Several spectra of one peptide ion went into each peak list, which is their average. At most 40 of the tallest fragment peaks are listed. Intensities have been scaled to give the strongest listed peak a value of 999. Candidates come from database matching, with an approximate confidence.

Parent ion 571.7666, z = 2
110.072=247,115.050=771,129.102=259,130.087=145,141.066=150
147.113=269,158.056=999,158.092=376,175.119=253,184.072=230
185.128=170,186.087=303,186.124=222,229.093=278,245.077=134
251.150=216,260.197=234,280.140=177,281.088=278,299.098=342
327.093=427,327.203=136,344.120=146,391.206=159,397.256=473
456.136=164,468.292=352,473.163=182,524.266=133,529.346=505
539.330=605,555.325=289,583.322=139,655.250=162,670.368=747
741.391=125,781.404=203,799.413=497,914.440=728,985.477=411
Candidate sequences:
1. [+43.0058]-NADEMAAHLK [secure, 99%]
Molecular formula: C46H75N15O17S
Monoisotopic mass: 1141.5186 Da
From protein: Aldehyde reductase YahK (yahK, P75691)
Stretches of unproven order: none
Ions assigned:
110.072=247 = H immonium,115.050=771 = n/a,129.102=259 = y1-H2O,130.087=145 = y1-NH3,141.066=150 = n/a
147.113=269 = y1,158.056=999 = b1,158.092=376 = n/a,175.119=253 = n/a,184.072=230 = n/a
185.128=170 = n/a,186.087=303 = n/a,186.124=222 = n/a,229.093=278 = b2,245.077=134 = internal-DE
251.150=216 = internal-HL,260.197=234 = y2,280.140=177 = internal-AAH,281.088=278 = n/a,299.098=342 = n/a
327.093=427 = b3-NH3,327.203=136 = n/a,344.120=146 = b3,391.206=159 = y7-H2O++,397.256=473 = y3
456.136=164 = b4-NH3,468.292=352 = y4,473.163=182 = b4,524.266=133 = n/a,529.346=505 = n/a
539.330=605 = y5,555.325=289 = n/a,583.322=139 = n/a,655.250=162 = n/a,670.368=747 = y6
741.391=125 = n/a,781.404=203 = y7-H2O,799.413=497 = y7,914.440=728 = y8,985.477=411 = y9

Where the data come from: This sample is of Escherichia coli origin. The fragments were produced by HCD.